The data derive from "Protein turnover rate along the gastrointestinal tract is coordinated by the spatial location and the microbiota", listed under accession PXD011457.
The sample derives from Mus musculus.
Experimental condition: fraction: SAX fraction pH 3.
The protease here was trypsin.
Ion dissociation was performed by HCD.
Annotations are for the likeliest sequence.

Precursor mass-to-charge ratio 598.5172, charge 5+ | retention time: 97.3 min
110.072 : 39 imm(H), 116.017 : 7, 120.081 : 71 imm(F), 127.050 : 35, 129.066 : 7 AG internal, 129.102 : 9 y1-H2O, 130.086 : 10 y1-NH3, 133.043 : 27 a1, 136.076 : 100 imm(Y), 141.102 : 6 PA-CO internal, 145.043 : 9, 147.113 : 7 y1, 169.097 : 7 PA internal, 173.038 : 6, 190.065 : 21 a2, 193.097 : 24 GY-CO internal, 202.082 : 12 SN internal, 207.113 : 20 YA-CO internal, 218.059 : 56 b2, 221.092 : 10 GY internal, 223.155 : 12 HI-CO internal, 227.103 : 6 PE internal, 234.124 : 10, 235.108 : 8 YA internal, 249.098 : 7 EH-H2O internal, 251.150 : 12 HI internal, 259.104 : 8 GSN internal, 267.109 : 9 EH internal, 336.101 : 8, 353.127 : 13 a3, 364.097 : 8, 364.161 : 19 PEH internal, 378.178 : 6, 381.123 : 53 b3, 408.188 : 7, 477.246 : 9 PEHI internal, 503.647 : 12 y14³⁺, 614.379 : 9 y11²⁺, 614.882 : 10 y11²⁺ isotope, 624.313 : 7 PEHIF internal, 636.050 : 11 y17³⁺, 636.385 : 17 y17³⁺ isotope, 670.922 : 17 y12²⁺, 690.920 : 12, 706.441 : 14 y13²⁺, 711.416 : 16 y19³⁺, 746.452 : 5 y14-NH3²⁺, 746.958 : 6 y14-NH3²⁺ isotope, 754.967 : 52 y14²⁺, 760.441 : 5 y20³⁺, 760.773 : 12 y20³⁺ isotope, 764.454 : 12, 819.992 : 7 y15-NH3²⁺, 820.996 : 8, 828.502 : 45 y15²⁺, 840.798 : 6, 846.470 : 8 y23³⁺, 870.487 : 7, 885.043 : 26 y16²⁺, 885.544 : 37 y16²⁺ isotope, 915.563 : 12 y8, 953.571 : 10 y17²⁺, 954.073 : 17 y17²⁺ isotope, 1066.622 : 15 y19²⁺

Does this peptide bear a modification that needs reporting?
Yes, the peptide bears carbamidomethylation on C1.

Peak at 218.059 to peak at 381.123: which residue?
For a gap of 163.064, the match is tyrosine (Y), with residue mass 163.063.

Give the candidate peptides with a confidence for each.
C(+57.02)GYAGSNFPEHIFPALVGRPIIRSTTK - near certain

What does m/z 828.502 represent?
Ion: y15²⁺. m/z: 828.502. Corresponds to the last 15 residues (FPALVGRPIIRSTTK), charge 2+.

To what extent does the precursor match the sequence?
The calculated value is m/z 598.5161, and the resulting error is +1.9 ppm.

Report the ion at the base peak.
Ion imm(Y) is the peak at m/z 136.076: the immonium ion of tyrosine.

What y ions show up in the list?
y1, y8, y11, y12, y13, y14, y15, y16, y17, y19, y20 and y23.